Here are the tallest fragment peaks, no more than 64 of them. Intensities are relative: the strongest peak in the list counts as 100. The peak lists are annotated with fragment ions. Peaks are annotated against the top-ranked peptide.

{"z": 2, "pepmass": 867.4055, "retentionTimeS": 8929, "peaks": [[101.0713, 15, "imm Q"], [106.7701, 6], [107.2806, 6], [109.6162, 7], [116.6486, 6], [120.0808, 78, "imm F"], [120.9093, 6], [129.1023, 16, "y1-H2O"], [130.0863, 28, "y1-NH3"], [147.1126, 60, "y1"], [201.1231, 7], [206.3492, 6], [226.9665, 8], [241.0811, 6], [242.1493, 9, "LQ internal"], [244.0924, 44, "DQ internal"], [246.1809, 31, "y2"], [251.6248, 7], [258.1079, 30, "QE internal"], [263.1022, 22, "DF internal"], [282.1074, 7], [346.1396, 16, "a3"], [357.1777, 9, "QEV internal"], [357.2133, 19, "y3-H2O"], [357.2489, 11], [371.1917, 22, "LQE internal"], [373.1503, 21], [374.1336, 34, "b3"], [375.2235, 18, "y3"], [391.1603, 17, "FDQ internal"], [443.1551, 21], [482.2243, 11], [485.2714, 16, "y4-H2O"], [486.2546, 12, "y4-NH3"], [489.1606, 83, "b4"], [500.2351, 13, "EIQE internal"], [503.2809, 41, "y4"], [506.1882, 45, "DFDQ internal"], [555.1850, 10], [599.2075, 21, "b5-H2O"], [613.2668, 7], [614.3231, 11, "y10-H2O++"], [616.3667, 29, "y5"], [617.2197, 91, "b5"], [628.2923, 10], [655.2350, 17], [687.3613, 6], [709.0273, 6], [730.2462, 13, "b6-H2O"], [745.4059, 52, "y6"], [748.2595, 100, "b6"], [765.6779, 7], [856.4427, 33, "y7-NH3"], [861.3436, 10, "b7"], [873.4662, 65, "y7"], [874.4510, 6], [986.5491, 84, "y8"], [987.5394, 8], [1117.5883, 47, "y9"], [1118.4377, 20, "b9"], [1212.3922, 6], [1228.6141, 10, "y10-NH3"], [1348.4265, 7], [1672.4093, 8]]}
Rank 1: [-17.0265]-QDFDQMLQEIQEVK
Confidence: firm, 99%
Competing matches: none
PTMs: cyclisation to pyroglutamate on the N-terminus
Calculated monoisotopic mass: 1732.7978 Da
Explained intensity: 84%
Cleavages seen: 11 of 13
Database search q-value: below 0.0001
From protein: Proton-coupled zinc antiporter SLC30A9, mitochondrial (SLC30A9, Q6PML9)
Taxon: Homo sapiens

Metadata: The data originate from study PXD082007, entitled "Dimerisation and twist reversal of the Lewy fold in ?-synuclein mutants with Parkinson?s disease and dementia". Origin (species): Homo sapiens. Recorded for this sample: material: brain; extract: sarkosyl-insoluble fraction; clinical group: Parkinson's disease; method: label-free LC-MS/MS, Q Exactive Plus. The proteins underwent trypsin digestion. Fragmentation: HCD.